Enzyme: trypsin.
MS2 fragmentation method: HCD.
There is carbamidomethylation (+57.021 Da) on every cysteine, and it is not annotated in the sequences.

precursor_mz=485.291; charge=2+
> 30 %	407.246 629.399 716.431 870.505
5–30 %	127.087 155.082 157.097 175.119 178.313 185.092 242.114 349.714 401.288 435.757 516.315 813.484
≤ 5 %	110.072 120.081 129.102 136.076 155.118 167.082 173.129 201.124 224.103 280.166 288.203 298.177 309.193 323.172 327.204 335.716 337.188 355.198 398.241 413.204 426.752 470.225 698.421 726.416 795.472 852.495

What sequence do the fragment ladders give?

The precursor is at m/z 485.291, its charge is 2+, and its neutral mass is 968.567 Da.

y-ion series, C-terminus onward, starting at 19.018 (water plus a proton):
y1 175.119: +156.101 = R
y2 288.203: +113.084 = L/I
y3 401.288: +113.085 = L/I
y4 516.315: +115.027 = D
y5 629.399: +113.084 = L/I
y6 716.431: +87.032 = S
y7 813.484: +97.053 = P
y8 870.505: +57.021 = G
Last y -> MH+ (whole peptide): 99.07 = V

The matched sequence, VGPSLDLLR, has a theoretical mass of 968.565 Da. These steps cannot tell L from I.

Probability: 99%
Matched peaks:
| m/z | ion |
|---|---|
| 407.25 | y7^2 |
| 716.43 | y6 |
| 870.51 | y8 |
| 629.40 | y5 |
| 516.32 | y4 |
| 813.48 | y7 |
| 157.10 | b2 |
| 401.29 | y3 |
| 435.76 | y8^2 |
| 185.09 | int PS |
| 127.09 | int GP-CO |
| 155.08 | int GP |
| 175.12 | y1 |
| 242.11 | int GPS |
| 349.71 | y6-H2O^2 |
| 698.42 | y6-H2O |
| 426.75 | y8-H2O^2 |
| 129.10 | a2 |
| 288.20 | y2 |
| 398.24 | y7-H2O^2 |
| 413.20 | int PSLD |
| 167.08 | int PS-H2O |
| 280.17 | int PSL-H2O |
| 224.10 | int GPS-H2O |
| 852.50 | y8-H2O |
| 201.12 | int SL |
| 323.17 | b4-H2O |
| 355.20 | int GPSL |
| 298.18 | int PSL |
| 173.13 | int SL-CO |